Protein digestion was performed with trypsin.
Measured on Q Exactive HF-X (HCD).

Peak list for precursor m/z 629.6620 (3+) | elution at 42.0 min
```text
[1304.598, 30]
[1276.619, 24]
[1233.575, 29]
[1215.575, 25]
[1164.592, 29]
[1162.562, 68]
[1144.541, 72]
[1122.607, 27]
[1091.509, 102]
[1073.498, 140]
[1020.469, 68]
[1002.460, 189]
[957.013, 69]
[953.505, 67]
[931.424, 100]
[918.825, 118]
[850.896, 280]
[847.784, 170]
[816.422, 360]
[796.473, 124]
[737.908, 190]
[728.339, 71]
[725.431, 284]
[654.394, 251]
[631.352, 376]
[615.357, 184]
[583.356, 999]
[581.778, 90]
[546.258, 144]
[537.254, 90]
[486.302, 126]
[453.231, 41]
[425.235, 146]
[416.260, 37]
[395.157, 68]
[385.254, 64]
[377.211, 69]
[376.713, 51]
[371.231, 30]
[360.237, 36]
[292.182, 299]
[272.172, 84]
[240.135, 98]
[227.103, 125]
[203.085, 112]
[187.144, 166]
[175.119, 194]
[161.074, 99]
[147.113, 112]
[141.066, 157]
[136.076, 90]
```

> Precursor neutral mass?
Applying (m/z − 1.00728) × 3 yields 1885.964 Da.

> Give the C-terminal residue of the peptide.
Arginine, written R.

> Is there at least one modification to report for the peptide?
No reportable modification.

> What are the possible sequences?
EGPEPRPEGAAAAAPTLPR
Conf.: confident, 99%

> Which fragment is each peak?
y1: 175.119
y2: 272.172
y3: 385.254
y4: 486.302
y5: 583.356
y5++: 292.182
y6: 654.394
y7: 725.431
y8: 796.473
y15++: 737.908
b10: 1020.469
b11: 1091.509
b11++: 546.258
b12: 1162.562
b12++: 581.778
b13: 1233.575
b4-H2O: 395.157
b9-H2O: 931.424
b10-H2O: 1002.460
b11-H2O: 1073.498
b11-H2O++: 537.254
b12-H2O: 1144.541
b13-H2O: 1215.575
internal-PE: 227.103
internal-AAP: 240.135